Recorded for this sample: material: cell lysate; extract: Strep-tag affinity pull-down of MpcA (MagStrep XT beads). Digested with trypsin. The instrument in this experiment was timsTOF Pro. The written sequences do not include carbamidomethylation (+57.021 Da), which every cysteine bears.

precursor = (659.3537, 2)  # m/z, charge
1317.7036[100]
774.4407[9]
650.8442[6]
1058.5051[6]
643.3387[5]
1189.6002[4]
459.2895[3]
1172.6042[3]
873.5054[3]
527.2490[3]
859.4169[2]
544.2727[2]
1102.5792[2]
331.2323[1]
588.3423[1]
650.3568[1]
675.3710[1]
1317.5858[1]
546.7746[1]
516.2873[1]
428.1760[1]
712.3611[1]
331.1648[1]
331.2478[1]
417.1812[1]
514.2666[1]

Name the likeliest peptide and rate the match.
KSDNVVSEQAIK (99%)

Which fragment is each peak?
331.2323 (y3 +AIK), 459.2895 (y4 +Q), 588.3423 (y5 +E), 675.3710 (y6 +S), 774.4407 (y7 +V), 873.5054 (y8 +V), 1102.5792 (y10 +DN), 1189.6002 (y11 +S), 331.1648 (b3 +KSD), 544.2727 (b5 +NV), 643.3387 (b6 +V), 859.4169 (b8 +SE), 1058.5051 (b10 +QA), 428.1760 (b4-17), 527.2490 (b5-17), 712.3611 (b7-18), 650.3568 (prec-18(2+)), 650.8442 (prec-17(2+)), 1317.7036 (prec)

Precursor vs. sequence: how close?
Since the calculated m/z is 659.3541, the error works out to -0.6 ppm.

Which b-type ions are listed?
b3, b5, b6, b8 and b10.

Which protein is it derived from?
NADH-ubiquinone oxidoreductase 39 kd subunit (BAB2_1002, Q2YJP7), residues 279 to 290.